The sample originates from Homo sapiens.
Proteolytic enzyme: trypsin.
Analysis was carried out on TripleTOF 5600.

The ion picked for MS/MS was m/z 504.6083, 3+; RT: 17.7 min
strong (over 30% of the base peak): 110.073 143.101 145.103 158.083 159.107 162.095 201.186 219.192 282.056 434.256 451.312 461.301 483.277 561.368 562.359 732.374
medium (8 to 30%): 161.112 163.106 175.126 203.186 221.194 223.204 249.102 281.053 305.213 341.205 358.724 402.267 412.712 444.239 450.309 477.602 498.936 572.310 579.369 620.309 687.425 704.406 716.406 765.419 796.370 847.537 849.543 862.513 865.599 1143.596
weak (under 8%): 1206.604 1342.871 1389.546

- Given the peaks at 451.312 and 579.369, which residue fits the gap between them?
  A gap of 128.057 fits glutamine (Q), residue mass 128.059.

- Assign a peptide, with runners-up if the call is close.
  1. (itraq8)-EM(ox)TNHQK(itraq8) [very high]

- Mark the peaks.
  - y1, 451.312
- y2, 579.369
- b4-CH4SO, 732.374
- b4, 796.370

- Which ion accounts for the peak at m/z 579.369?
  The ion y2 accounts for m/z 579.369: the last 2 residues (QK), charge 1+.